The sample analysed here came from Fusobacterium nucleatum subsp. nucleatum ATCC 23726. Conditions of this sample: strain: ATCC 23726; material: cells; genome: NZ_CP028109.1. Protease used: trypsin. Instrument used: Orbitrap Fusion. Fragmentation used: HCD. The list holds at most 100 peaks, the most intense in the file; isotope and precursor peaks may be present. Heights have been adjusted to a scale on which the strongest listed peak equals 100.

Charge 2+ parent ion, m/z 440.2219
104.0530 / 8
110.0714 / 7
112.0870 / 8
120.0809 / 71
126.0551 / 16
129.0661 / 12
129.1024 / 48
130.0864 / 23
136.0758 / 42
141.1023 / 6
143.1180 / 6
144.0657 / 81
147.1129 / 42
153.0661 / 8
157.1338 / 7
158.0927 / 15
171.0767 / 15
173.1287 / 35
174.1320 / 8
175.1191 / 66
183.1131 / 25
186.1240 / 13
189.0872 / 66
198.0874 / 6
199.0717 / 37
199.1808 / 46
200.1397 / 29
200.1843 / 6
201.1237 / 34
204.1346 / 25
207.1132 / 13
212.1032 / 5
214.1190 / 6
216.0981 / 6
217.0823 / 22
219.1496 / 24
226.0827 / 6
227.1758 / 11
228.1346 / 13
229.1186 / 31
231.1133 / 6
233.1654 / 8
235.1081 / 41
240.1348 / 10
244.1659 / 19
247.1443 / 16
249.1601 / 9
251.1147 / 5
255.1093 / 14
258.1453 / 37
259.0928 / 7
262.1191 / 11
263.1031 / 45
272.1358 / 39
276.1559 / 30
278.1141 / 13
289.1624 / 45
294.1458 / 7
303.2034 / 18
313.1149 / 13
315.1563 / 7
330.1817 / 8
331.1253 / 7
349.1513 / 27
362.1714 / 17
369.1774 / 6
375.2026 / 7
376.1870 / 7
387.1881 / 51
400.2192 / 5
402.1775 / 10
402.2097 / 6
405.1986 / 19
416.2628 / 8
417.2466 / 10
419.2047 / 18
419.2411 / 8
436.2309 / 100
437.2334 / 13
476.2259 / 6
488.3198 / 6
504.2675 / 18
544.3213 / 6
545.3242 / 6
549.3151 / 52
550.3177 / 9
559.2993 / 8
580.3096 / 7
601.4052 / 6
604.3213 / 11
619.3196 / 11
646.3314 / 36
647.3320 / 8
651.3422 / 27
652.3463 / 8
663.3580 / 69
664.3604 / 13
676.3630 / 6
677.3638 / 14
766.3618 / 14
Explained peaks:
175.12,y1 +R
289.16,y2 +N
436.23,y3 +F
549.32,y4 +L
663.36,y5 +N
217.08,b2 +DT
331.13,b3 +N
158.09,y1-17
272.14,y2-17
419.20,y3-17
646.33,y5-17
199.07,b2-18
313.11,b3-18
189.09,a2
375.20,internal NLF
112.09,immonium R-17
120.08,immonium F
437.23,y3 M+1
550.32,y4 M+1
647.33,y5-17 M+1
664.36,y5 M+1
Proposed sequence: DTNLFNR
Reliability: very high, 98%
Precursor error: +5.2 ppm; Explained intensity: 35%; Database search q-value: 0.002; Protein match: Autotransporter domain-containing protein (CJ209_05035, A0A2N6TKS2); Protein positions: 138-144; Precursor neutral mass: 878.429 Da; Residues whose order the peaks leave open: D1-T2